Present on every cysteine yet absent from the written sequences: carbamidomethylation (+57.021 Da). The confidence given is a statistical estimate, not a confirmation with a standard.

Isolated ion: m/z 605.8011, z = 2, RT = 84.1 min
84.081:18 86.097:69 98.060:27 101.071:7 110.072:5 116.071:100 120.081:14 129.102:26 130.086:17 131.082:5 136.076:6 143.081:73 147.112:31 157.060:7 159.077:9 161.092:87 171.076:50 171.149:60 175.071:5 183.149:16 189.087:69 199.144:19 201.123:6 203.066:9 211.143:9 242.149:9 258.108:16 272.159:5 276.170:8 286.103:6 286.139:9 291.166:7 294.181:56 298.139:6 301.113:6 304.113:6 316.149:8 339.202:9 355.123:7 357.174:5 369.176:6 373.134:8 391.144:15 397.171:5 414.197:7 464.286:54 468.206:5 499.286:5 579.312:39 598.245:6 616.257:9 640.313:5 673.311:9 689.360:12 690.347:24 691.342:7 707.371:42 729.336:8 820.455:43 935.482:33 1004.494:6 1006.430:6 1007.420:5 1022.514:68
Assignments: y1 147.112 | y2 294.181 | y4 464.286 | y5 579.312 | y6 707.371 | y7 820.455 | y8 935.482 | y9 1022.514 | b2 189.087 | b4 391.144 | y1-H2O 129.102 | y1-NH3 130.086 | y2-H2O 276.170 | y6-H2O 689.360 | y6-NH3 690.347 | y9-H2O 1004.494 | b2-H2O 171.076 | b3-H2O 258.108 | b4-H2O 373.134 | a2 161.092 | int(SD-CO) 175.071 | int(SD) 203.066 | int(LQ) 242.149 | int(TSD-H2O) 286.103 | int(DGI) 286.139 | int(SDL-H2O) 298.139 | int(QDG) 301.113 | int(TSD) 304.113 | int(SDL) 316.149 | int(DLQ) 357.174 | int(LQDG) 414.197 | immonium K-NH3 84.081 | immonium L/I 86.097 | immonium Q 101.071 | immonium F 120.081
Matches:
- STSDLQDGIFK - 99%
Modified residues: none
Molecular formula: C52H83N13O20
Mass error: -0.1 ppm
Explained intensity: 67%
Bonds covered: 8 of 10
Cleavage: one end was not made by the enzyme
Order taken from the database: S1-T2, G8-I9

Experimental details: The digesting enzyme was trypsin. Spectra were acquired on Q Exactive Plus.